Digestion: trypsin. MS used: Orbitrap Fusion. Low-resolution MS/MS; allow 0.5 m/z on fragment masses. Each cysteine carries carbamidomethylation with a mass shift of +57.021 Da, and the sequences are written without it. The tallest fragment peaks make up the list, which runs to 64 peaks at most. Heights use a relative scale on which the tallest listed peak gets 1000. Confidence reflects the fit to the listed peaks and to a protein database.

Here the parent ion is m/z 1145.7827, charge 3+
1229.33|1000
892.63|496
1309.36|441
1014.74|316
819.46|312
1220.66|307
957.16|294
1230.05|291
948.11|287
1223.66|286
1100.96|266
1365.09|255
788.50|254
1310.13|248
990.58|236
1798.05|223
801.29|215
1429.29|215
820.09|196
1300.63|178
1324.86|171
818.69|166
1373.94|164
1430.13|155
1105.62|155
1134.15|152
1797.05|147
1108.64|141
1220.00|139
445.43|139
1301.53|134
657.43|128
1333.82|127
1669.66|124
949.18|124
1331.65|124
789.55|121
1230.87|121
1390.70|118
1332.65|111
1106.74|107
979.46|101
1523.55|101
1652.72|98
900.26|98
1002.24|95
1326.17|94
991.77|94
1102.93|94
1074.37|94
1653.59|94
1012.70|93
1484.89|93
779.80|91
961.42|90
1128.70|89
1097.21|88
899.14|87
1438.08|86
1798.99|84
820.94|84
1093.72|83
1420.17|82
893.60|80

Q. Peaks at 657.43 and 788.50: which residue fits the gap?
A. The residue matching the gap of 131.07 is methionine (M), residue mass 131.04.

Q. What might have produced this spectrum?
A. ESSEEQECPCGDDEPESHIDDSDMPDGLKK
ID confidence: 0.99
Other contenders: -

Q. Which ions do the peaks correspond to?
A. y4 at 445.43; y6 at 657.43; y7 at 788.50; y7 M+1 at 789.55; b7-H2O at 801.29; b7 at 819.46; y22+++ at 820.09; y16++ at 892.63; y17-H2O++ at 948.11; y17++ at 957.16; b8-H2O at 961.42; b8 at 979.46; y9 at 990.58; y9 M+1 at 991.77; y18++ at 1014.74; y20++ at 1100.96; y29+++ at 1102.93; y10 at 1105.62; y10 M+1 at 1106.74; b19++ at 1108.64; y11 at 1220.66; b21++ at 1223.66; y22++ at 1229.33; y23++ at 1309.36; b23++ at 1324.86; y12 at 1333.82; y24++ at 1373.94; b13 at 1523.55; b14 at 1652.72; b14 M+1 at 1653.59

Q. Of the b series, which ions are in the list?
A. b7, b8, b13, b14, b19, b21 and b23.